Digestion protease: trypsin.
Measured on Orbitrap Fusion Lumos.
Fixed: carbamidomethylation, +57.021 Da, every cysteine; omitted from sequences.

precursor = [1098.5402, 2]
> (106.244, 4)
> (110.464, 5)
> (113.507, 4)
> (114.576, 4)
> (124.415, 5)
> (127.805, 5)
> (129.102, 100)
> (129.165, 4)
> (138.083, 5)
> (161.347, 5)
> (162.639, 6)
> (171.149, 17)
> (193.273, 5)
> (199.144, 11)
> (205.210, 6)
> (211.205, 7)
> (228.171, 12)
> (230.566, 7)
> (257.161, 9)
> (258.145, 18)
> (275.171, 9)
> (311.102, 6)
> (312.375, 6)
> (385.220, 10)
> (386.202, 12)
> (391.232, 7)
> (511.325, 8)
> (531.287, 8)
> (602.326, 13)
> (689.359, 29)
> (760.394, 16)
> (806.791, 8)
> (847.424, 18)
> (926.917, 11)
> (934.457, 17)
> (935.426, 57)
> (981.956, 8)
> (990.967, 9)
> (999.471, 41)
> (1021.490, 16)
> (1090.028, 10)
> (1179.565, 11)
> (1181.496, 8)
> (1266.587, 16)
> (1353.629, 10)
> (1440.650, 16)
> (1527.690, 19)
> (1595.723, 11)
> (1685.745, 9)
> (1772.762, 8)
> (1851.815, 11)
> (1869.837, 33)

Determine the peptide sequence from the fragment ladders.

Precursor neutral mass is 2195.066 Da (m/z 1098.5402, charge state 2+).

y series, read from the C-terminus, starting from water plus a proton (19.018):
y2 275.171: +256.153 = a gap that may be K + Q (this step gives no order)
y4 531.287: +256.116 = perhaps Q + Q
y5 602.326: +71.039 = A
y6 689.359: +87.033 = S
y7 760.394: +71.035 = A
y8 847.424: +87.030 = S
y9 934.457: +87.033 = S
y10 1021.490: +87.033 = S
y12 1179.565: +158.075 = a gap that may be A + S, or G + T (this step gives no order)
y13 1266.587: +87.022 = S
y14 1353.629: +87.042 = S
y15 1440.650: +87.021 = S
y16 1527.690: +87.040 = S
y18 1685.745: +158.055 = a gap that may be A + S, or G + T (this step gives no order)
y20 1869.837: +184.092 = a gap that may be P + S (this step gives no order)
Subtracting the last y ion from MH+: 326.24 = unidentified residues

b ladder, read from the N-terminal end, beginning with a proton (1.007):
b2 199.144: +198.137 = perhaps V + V
b? 511.325: +312.181 = unidentified residues

b 199.144 plus y 1869.837 differs from the neutral mass plus two protons by 128.10 = K

Together the steps give (198.137 Da)K(184.092 Da)(158.055 Da)SSSS(158.075 Da)SSSASA(256.116 Da)(256.153 Da), with each open stretch written as its mass.

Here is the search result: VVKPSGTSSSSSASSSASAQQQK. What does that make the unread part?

The gap of 198.137 is VV, calculated 198.137.
The gap of 184.092 is PS, calculated 184.085.
The gap of 158.055 is GT, calculated 158.069.
The gap of 158.075 is SA, calculated 158.069.
The gap of 256.116 is QQ, calculated 256.117.
The gap of 256.153 is QK, calculated 256.154.
Total: 2195.067 Da calculated, 2195.066 Da from the precursor.

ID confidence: confident, 99%
Fragment ions: 129.102 y_1-H2O, 171.149 a_2, 199.144 b_2, 228.171 internal VK, 257.161 y_2-H2O, 258.145 y_2-NH3, 275.171 y_2, 385.220 y_3-H2O, 386.202 y_3-NH3, 511.325 b_5, 531.287 y_4, 602.326 y_5, 689.359 y_6, 760.394 y_7, 847.424 y_8, 926.917 y_20-NH3²⁺, 934.457 y_9, 935.426 y_20²⁺, 990.967 y_21-NH3²⁺, 999.471 y_21²⁺, 1021.490 y_10, 1090.028 precursor-NH3²⁺, 1179.565 y_12, 1266.587 y_13, 1353.629 y_14, 1440.650 y_15, 1527.690 y_16, 1685.745 y_18, 1851.815 y_20-H2O, 1869.837 y_20